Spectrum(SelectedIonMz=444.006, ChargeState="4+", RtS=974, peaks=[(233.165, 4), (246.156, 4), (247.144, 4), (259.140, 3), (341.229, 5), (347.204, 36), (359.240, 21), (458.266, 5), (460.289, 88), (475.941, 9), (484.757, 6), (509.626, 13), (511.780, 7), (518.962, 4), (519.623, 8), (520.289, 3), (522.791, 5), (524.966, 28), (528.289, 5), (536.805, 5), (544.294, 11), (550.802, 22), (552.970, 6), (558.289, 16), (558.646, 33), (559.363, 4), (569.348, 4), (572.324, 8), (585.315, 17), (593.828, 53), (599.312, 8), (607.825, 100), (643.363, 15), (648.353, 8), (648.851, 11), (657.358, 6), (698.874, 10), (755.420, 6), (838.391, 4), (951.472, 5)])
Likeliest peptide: VFINRERANNVLART (99%)
Intensity explained: 61%
Bonds covered: 8 of 14
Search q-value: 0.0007
Source protein: Coagulation factor X (F10, O88947)
Protein's organism: Mus musculus
Labelled peaks: 247.14: b2, 259.14: y2-NH3, 341.23: internal-LAR, 347.20: y3, 458.27: b7^2, 460.29: y4, 509.63: y13^3, 550.80: b9^2, 558.65: y14^3, 559.36: y5, 572.32: y10^2, 599.31: b10-NH3^2, 607.83: b10^2, 648.35: b11-H2O^2, 648.85: b11-NH3^2, 657.36: b11^2, 698.87: y12-NH3^2, 755.42: y13-NH3^2

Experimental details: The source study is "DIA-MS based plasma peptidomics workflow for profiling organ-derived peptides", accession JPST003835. Taxonomy: Mus musculus. Recorded for this sample: material: plasma; extract: endogenous peptide extract. These are peptides measured without any protease digest. Acquired on timsTOF HT.